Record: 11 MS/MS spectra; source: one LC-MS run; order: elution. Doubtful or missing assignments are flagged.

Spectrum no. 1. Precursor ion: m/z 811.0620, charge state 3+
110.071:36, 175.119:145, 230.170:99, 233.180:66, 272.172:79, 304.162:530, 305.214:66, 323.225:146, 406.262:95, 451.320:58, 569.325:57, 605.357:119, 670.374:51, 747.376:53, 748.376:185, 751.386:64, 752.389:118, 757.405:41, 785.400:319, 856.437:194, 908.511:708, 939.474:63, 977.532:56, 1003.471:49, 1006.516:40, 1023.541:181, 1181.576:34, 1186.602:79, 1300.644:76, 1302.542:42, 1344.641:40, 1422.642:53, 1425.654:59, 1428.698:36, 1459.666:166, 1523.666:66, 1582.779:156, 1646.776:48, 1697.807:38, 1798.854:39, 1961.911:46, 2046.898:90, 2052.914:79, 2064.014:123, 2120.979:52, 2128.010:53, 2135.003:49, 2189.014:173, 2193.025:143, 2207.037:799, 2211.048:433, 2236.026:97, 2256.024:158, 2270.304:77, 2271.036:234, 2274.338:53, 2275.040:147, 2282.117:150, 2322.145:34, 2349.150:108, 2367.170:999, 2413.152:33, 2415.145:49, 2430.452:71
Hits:
1) (tmtpro)-TYTDAM(ox)QNYN(deam)GK(tmtpro)DER | firm
What each peak is: 175.119: y1; 304.162: y2; 305.214: cleaved tag; 406.262: b1; 569.325: b2; 605.357: internal N(deam)GK(tmtpro); 670.374: b3; 757.405: a4; 785.400: b4; 856.437: b5; 908.511: y5; 939.474: b6-CH4SO; 1003.471: b6; 1006.516: y6-NH3; 1023.541: y6; 1181.576: b8-CH4SO; 1186.602: y7; 1300.644: y8; 1344.641: b9-CH4SO; 1428.698: y9; 1459.666: b10-CH4SO; 1523.666: b10; 1582.779: y11-CH4SO; 1646.776: y11; 1697.807: y12-CH4SO; 1798.854: y13-CH4SO; 1961.911: y14-CH4SO; 2064.014: b13-CH4SO; 2128.010: b13

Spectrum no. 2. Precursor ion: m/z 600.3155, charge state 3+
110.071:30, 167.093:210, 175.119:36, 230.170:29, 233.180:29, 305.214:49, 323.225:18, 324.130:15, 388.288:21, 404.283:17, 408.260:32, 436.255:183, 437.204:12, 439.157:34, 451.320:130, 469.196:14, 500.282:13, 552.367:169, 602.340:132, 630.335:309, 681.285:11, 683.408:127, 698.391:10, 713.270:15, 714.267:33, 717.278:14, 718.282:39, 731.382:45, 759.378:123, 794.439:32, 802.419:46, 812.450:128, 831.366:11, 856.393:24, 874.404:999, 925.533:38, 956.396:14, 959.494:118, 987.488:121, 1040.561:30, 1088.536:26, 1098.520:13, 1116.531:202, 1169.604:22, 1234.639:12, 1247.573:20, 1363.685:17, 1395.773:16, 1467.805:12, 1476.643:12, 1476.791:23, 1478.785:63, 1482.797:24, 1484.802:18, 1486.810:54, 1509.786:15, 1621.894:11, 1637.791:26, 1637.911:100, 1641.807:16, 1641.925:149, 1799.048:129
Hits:
1) (tmtpro)-MH(cam)EDIEMTK(tmtpro) | good
What each peak is: 110.071: imm H; 305.214: cleaved tag; 324.130: internal H(cam)E; 408.260: a1; 436.255: b1; 439.157: internal H(cam)ED; 451.320: y1; 552.367: y2; 602.340: a2; 630.335: b2; 683.408: y3; 731.382: a3; 759.378: b3; 794.439: y4-H2O; 812.450: y4; 856.393: b4-H2O; 874.404: b4; 925.533: y5; 959.494: a5; 987.488: b5; 1040.561: y6; 1088.536: a6; 1098.520: b6-H2O; 1116.531: b6; 1169.604: y7; 1247.573: b7; 1363.685: y8

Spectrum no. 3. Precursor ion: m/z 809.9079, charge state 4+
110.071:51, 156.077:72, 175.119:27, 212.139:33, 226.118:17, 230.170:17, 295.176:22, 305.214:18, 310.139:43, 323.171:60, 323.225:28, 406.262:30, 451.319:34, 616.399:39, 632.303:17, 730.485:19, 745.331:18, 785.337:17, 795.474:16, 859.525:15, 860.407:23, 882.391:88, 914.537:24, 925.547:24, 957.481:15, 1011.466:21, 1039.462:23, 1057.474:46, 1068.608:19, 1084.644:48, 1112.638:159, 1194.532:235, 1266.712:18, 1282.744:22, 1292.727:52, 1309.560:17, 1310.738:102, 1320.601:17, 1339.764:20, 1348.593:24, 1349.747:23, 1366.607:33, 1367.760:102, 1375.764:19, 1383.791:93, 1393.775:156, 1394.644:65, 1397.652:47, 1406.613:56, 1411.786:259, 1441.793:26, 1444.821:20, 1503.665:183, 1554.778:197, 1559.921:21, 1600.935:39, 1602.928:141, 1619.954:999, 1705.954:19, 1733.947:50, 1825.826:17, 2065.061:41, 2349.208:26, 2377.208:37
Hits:
1) (tmtpro)-RPTTPGPTPTTPPQPPDPSQPPPGPMQH with a sodium ion in place of a proton (+21.982 Da) (unlocalised) | tentative
What each peak is: 110.071: imm H; 156.077: y1; 305.214: cleaved tag; 323.171: internal PPQ; 860.407: y8; 914.537: b6; 1084.644: a8; 1112.638: b8; 1282.744: a10; 1292.727: b10-H2O; 1309.560: y12; 1310.738: b10; 1383.791: a11; 1393.775: b11-H2O; 1406.613: y13; 1411.786: b11; 1503.665: y14; 1705.954: a14; 1733.947: b14; 1825.826: y17; 2065.061: b17; 2349.208: a20; 2377.208: b20

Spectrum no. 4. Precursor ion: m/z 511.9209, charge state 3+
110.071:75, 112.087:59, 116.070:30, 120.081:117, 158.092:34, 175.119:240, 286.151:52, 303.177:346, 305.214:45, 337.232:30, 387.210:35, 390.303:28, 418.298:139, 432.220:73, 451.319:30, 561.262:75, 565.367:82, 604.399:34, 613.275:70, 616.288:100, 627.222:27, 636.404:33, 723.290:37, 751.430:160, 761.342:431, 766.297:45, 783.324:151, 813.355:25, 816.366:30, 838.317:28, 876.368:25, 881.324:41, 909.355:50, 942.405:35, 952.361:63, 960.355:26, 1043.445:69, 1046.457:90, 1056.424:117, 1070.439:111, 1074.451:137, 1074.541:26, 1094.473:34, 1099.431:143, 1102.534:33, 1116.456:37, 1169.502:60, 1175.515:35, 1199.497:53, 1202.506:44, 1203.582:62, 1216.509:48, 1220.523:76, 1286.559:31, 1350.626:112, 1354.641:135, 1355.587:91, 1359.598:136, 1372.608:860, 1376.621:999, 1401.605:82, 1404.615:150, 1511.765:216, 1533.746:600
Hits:
1) (tmtpro)-LFADAEEEQR, carrying a sodium ion in place of a proton (+21.982 Da) at an undetermined site | good
What each peak is: 112.087: imm R-NH3; 120.081: imm F; 158.092: y1-NH3; 175.119: y1; 286.151: y2-NH3; 303.177: y2; 305.214: cleaved tag; 390.303: a1; 418.298: b1; 432.220: y3; 561.262: y4; 565.367: b2; 636.404: b3; 751.430: b4; 766.297: y6-NH3; 783.324: y6; 881.324: y7-NH3; 952.361: y8-NH3; 1074.541: a7; 1099.431: y9-NH3; 1102.534: b7; 1116.456: y9; 1533.746: p

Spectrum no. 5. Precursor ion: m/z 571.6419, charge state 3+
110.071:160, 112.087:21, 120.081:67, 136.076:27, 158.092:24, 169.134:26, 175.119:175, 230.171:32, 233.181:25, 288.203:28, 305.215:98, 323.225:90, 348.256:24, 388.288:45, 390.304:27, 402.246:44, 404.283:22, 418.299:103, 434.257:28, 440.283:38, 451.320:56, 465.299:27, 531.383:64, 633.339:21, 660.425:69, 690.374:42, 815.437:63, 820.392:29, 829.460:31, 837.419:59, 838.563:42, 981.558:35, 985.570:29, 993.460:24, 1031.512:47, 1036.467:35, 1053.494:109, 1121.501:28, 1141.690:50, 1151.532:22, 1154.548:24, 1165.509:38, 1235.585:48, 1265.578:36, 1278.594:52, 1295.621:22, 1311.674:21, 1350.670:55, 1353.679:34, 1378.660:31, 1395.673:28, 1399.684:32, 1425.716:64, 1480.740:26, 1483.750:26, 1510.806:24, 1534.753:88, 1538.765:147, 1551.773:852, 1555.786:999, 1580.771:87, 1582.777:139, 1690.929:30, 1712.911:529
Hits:
1) (tmtpro)-LLESEAVNENLR with a sodium ion in place of a proton (+21.982 Da); the site is not settled | good
What each peak is: 112.087: imm R-NH3; 158.092: y1-NH3; 175.119: y1; 288.203: y2; 305.215: cleaved tag; 390.304: a1; 402.246: y3; 418.299: b1; 531.383: b2; 660.425: b3; 815.437: y7; 1036.467: y9-NH3; 1053.494: y9; 1165.509: y10-NH3; 1278.594: y11-NH3; 1295.621: y11; 1311.674: b9; 1425.716: b10; 1712.911: p

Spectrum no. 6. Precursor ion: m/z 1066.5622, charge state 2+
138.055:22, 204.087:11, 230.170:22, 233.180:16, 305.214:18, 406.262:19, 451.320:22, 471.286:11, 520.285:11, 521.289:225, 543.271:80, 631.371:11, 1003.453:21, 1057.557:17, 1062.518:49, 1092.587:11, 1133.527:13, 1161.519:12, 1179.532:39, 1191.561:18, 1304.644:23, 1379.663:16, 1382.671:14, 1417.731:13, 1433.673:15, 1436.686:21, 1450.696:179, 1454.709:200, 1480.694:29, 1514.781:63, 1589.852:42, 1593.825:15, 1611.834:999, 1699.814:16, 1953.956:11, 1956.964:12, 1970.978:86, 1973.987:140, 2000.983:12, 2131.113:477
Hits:
1) (tmtpro)-TDPPIIEGNMESAK(tmtpro) with a sodium ion in place of a proton (+21.982 Da) (unlocalised) | good
What each peak is: 305.214: cleaved tag; 406.262: b1; 451.320: y1; 521.289: b2; 1057.557: p-H2O(2+); 1092.587: b7; 1191.561: y8; 1304.644: y9; 1417.731: y10; 1514.781: y11; 1593.825: y12-H2O; 1611.834: y12

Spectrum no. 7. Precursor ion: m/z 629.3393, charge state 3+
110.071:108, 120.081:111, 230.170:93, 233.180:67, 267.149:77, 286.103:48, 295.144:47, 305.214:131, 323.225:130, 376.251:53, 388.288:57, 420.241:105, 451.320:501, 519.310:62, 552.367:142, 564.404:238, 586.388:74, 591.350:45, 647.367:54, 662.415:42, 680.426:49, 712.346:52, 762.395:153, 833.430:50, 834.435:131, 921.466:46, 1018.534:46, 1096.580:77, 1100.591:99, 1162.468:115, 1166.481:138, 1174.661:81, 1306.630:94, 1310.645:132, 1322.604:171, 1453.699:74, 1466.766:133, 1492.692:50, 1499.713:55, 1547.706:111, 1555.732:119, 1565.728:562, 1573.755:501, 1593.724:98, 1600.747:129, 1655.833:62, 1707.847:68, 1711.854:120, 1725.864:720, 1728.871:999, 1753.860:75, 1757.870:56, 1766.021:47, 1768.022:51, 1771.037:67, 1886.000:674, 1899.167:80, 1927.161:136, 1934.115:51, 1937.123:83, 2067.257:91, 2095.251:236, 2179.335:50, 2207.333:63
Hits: none found

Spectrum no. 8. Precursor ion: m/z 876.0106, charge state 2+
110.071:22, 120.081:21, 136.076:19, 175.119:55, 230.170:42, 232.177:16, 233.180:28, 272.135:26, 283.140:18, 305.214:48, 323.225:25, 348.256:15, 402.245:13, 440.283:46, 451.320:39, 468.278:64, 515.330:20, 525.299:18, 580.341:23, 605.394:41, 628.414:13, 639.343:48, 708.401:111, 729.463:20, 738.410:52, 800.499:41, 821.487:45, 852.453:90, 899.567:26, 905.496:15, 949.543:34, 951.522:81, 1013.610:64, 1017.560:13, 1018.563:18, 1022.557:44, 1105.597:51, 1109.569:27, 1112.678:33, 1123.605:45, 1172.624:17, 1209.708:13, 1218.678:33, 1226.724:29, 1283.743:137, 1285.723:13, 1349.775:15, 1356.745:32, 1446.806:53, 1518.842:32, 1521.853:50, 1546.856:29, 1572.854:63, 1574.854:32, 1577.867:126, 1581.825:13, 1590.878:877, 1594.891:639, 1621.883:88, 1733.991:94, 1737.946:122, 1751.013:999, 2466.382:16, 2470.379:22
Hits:
1) (tmtpro)-YGNVNVATLLLNR | firm
What each peak is: 136.076: imm Y; 175.119: y1; 272.135: y2-NH3; 305.214: cleaved tag; 402.245: y3; 440.283: a1; 468.278: b1; 515.330: y4; 525.299: b2; 628.414: y5; 639.343: b3; 729.463: y6; 738.410: b4; 800.499: y7; 852.453: b5; 899.567: y8; 951.522: b6; 1013.610: y9; 1022.557: b7; 1105.597: b8-H2O; 1112.678: y10; 1123.605: b8; 1218.678: b9-H2O; 1226.724: y11; 1283.743: y12; 1349.775: b10; 1751.013: p

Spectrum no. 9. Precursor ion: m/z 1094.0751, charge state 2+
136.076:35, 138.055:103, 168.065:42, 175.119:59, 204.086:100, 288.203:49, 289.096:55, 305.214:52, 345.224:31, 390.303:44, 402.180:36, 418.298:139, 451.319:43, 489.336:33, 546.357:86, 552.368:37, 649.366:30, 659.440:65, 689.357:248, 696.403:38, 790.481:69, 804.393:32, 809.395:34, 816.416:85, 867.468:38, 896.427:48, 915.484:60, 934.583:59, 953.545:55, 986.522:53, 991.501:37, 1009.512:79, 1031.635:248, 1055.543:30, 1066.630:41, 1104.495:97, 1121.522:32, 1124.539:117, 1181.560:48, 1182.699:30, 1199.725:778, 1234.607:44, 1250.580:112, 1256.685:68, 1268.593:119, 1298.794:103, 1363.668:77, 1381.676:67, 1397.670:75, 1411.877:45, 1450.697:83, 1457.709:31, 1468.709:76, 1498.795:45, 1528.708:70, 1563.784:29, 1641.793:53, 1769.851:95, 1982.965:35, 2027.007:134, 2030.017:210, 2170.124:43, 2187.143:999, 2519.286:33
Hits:
1) (tmtpro)-IQLMYIW(diox)VDGTGEGLR | good
What each peak is: 136.076: imm Y; 175.119: y1; 288.203: y2; 305.214: cleaved tag; 345.224: y3; 390.303: a1; 418.298: b1; 546.357: b2; 659.440: b3; 689.357: y7; 790.481: b4; 953.545: b5; 1066.630: b6; 1104.495: y10-NH3; 1121.522: y10; 1234.607: y11; 1397.670: y12; 1498.795: b9; 1528.708: y13; 1641.793: y14; 1769.851: y15; 2187.143: p

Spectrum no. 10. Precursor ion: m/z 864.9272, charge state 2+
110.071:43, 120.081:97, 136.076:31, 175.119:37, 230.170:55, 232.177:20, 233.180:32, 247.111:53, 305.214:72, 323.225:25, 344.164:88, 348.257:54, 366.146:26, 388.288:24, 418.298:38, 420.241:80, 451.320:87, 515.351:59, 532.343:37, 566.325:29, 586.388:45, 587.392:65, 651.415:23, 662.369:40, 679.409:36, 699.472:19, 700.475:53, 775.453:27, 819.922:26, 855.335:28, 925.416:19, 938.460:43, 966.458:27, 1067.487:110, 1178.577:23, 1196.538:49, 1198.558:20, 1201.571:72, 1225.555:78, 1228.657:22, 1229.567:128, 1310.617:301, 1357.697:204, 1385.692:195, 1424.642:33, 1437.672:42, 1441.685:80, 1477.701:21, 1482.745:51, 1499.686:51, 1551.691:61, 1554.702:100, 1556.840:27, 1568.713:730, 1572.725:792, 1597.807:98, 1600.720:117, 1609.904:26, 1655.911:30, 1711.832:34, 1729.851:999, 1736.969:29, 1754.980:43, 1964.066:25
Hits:
1) (tmtpro)-DLEIVLC(cam)SEPPM plus a sodium ion in place of a proton (+21.982 Da), site not determined | tentative
What each peak is: 247.111: y2; 305.214: cleaved tag; 344.164: y3; 420.241: b1; 662.369: b3; 775.453: b4; 855.335: y7; 1067.487: y9; 1196.538: y10; 1357.697: a9; 1385.692: b9; 1482.745: b10

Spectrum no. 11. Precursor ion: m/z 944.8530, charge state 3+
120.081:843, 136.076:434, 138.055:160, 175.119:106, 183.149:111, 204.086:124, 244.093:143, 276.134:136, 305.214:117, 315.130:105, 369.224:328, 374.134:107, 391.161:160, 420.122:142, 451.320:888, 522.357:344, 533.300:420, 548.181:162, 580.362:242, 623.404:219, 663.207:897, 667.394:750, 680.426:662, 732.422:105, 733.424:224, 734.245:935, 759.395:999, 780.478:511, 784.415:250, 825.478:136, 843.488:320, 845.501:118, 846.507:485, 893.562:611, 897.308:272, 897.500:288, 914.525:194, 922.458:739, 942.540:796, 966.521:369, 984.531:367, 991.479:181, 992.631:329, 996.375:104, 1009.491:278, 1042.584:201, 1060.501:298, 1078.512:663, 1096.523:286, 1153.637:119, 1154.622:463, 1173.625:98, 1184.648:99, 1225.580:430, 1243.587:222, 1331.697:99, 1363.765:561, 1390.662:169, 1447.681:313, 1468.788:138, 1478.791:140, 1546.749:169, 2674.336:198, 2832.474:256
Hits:
1) (tmtpro)-FSTSGLSISGLN(deam)PLPNPSYLLPPR | tentative
2) (tmtpro)-FSTSGLSISGLNPLPN(deam)PSYLLPPR | tentative
What each peak is, taking the likeliest candidate: 120.081: imm F; 136.076: imm Y; 175.119: y1; 305.214: cleaved tag; 369.224: y3; 784.415: b5; 897.500: b6; 942.540: y8; 966.521: b7-H2O; 984.531: b7; 1153.637: y10; 1184.648: b9; 1363.765: y12; 1478.791: y13

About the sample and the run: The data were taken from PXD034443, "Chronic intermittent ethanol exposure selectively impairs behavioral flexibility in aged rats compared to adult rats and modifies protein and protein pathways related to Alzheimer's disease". Sample species: Rattus norvegicus. Sample conditions: material: hippocampus; time: aged (70 weeks old at start); tmt mix: ethanol gavage and water gavage rats; fraction: 18. The digestion used trypsin. The mass spectrometer used for acquisition was Q Exactive HF.